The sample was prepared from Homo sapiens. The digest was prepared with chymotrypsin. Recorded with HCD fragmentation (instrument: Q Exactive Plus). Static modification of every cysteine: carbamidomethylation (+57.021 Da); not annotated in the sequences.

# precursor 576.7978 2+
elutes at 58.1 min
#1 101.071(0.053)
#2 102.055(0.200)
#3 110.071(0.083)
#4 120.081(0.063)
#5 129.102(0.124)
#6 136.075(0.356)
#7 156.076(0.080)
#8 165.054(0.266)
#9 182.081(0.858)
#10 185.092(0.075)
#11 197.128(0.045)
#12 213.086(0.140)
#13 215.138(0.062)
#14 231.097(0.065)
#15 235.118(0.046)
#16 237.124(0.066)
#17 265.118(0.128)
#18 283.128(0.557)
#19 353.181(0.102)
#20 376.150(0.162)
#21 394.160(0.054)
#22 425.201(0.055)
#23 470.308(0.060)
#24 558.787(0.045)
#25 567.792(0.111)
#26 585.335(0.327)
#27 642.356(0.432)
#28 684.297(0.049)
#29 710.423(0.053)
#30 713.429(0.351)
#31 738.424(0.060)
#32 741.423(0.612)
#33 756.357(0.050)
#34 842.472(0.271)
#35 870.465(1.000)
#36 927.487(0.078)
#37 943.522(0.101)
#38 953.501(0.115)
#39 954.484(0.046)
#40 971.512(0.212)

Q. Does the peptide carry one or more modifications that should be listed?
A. Negative.

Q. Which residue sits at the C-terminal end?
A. Y, that is, tyrosine.

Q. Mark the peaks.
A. y1 = 182.081; y2 = 283.128; b4 = 470.308; b5 = 585.335; b6 = 642.356; b7 = 741.423; b8 = 870.465; b9 = 971.512; y2-18 = 265.118; y3-18 = 394.160; b9-18 = 953.501; b9-17 = 954.484; a7 = 713.429; a8 = 842.472; a9 = 943.522; precursor-18^2+ = 567.792; int. LT-18 = 197.128; int. ET-18 = 213.086; int. LT = 215.138; int. ET = 231.097; imm(E) = 102.055; imm(Y) = 136.075

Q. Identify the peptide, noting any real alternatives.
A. RLTVDGVETY - 0.99

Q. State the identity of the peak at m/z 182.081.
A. Ion: y1. m/z: 182.081. Corresponds to the last residue (Y), charge 1+.